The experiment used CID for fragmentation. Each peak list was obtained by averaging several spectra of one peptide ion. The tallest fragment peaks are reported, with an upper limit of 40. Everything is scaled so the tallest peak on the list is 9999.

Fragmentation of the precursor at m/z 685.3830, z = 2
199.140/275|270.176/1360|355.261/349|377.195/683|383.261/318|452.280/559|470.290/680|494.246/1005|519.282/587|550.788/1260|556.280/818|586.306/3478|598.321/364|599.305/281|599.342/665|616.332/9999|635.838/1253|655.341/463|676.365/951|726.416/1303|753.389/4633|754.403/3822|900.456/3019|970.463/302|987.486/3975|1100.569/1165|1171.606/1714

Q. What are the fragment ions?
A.
mz,ion
519.282,y5
616.332,y6 +P
753.389,y7 +H
377.195,y7^2
900.456,y8 +F
987.486,y9 +S
494.246,y9^2
1100.569,y10 +L
550.788,y10^2
1171.606,y11 +A
586.306,y11^2
635.838,y12^2 +V
199.140,b2 +VV
270.176,b3 +A
383.261,b4 +L
470.290,b5 +S
598.321,b12^2
599.305,y6-17
970.463,y9-17
452.280,b5-18
599.342,b6-18
355.261,a4
676.365,prec-18^2
754.403,y7 iso1

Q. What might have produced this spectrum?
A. VVALSFHPSAVSR - 0.99

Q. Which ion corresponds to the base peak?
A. m/z 616.332 is labelled y6, which refers to the last 6 residues (PSAVSR), charge 1+.

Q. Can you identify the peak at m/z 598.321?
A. The ion b12^2 accounts for m/z 598.321: the first 12 residues (VVALSFHPSAVS), charge 2+.

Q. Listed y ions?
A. y5, y6, y7, y8, y9, y10, y11 and y12.